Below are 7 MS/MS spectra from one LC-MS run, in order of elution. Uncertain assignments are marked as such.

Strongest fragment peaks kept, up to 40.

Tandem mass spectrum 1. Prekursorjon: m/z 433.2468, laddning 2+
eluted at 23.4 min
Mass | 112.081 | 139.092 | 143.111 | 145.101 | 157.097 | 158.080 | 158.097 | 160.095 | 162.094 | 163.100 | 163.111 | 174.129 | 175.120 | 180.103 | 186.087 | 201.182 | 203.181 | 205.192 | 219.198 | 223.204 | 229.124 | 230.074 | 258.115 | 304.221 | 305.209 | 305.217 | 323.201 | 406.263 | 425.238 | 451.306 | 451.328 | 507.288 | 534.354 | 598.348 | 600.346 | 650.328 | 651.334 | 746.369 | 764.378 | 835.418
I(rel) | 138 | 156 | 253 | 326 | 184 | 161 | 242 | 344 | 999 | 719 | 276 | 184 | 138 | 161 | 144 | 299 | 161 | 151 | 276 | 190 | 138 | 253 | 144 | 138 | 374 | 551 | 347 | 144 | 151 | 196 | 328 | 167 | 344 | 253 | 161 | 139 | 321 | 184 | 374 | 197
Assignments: none
Ranking: no peptide assigned

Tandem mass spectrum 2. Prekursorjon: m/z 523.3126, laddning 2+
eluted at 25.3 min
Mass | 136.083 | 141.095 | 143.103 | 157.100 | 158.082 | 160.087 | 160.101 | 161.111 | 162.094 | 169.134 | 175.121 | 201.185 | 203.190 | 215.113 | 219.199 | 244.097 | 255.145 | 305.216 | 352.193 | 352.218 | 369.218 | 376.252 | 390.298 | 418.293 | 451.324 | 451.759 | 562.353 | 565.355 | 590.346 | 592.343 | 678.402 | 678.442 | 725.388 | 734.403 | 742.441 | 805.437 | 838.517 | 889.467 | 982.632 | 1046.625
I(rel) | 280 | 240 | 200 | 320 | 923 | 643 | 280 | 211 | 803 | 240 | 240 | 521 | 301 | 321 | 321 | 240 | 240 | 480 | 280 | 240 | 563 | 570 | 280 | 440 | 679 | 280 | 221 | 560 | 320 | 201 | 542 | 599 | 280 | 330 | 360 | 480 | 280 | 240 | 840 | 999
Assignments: none
Ranking: no reliable match

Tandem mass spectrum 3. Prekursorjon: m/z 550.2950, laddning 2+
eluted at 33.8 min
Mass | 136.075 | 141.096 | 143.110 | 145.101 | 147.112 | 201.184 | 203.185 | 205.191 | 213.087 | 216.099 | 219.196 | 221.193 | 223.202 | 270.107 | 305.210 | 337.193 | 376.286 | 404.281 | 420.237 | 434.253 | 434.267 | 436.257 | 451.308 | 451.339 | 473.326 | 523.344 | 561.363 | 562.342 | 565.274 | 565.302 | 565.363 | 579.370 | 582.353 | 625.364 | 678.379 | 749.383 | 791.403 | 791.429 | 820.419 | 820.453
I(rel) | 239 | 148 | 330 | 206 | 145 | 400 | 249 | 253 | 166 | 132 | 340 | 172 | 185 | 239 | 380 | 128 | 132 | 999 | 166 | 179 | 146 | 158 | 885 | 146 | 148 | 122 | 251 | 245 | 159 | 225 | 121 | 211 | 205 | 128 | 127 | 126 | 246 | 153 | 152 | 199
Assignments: none
Ranking: not identified

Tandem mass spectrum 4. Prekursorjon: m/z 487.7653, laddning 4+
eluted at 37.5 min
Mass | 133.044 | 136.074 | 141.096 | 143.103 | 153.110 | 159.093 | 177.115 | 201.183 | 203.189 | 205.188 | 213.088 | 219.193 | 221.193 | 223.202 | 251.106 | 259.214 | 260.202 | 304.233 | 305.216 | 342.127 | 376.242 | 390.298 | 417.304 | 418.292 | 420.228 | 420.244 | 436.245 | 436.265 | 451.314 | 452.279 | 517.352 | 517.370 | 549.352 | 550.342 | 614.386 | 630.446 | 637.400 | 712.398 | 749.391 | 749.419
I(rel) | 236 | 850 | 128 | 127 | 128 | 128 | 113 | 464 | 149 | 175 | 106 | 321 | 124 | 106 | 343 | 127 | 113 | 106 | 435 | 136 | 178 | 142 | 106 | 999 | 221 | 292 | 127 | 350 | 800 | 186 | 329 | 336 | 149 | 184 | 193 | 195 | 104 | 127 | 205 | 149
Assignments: none
Ranking: no reliable match

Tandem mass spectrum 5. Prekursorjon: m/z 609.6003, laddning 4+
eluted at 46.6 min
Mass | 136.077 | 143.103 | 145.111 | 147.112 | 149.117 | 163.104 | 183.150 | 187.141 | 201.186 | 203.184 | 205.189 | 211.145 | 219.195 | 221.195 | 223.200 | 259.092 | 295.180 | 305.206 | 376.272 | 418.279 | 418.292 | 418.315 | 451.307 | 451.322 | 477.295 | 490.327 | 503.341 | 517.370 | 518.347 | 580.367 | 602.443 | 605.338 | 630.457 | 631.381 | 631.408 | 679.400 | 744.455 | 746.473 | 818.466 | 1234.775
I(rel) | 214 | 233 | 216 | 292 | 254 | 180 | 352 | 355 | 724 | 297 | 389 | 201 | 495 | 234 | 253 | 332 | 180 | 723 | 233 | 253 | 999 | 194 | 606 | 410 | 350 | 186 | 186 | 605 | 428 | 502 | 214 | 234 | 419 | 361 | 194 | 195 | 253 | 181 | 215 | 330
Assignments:
  451.322 y1+
  477.295 b2+
  580.367 y2+
  605.338 p-NH3++++
  631.381 b4+
  744.455 b5+
Ranking:
* [+304.2054]-TAPGLSSIVDFGPPLVEK[+304.2054] | 0.85
* other | 0.15
PTMs: an iTRAQ 8-plex tag on the N-terminus and an iTRAQ 8-plex tag on K18; Chemical formula: C98[13C]14H183N25[15N]2O32; Source protein: Actin interacting protein 3-like C-terminal domain-containing protein (KIAA1217, A0ABI7XN02); Protein's organism: Felis catus; Order taken from the database: T1-A2, P3-G4, S6-V16

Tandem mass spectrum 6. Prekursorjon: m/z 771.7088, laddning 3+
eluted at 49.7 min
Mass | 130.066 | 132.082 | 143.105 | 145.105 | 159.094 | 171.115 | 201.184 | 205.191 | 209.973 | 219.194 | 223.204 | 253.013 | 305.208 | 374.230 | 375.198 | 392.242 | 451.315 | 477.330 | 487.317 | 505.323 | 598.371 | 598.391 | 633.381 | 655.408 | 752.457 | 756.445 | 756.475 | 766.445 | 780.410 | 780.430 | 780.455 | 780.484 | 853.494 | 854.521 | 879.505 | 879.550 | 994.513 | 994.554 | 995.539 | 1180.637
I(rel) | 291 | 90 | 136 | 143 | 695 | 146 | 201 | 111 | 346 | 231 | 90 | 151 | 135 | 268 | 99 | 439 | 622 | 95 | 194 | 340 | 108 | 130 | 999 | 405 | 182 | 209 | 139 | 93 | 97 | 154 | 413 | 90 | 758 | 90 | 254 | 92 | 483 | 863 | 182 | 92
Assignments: none
Ranking: unknown

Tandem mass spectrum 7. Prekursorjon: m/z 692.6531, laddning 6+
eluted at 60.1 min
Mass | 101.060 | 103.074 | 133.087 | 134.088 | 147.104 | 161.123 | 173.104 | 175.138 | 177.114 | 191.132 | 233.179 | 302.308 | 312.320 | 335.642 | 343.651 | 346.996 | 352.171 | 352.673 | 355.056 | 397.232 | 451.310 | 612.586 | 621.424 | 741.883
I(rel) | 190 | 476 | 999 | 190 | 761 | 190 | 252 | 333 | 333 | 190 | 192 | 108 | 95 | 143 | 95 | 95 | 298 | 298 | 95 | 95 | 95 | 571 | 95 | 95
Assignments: none
Ranking: no peptide assigned

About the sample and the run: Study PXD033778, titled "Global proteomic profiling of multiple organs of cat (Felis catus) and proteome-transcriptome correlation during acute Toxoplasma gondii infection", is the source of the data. Organism of origin: Felis catus. Experimental condition: time: 7 days post-infection. Enzyme: trypsin. Spectrometer: TripleTOF 5600.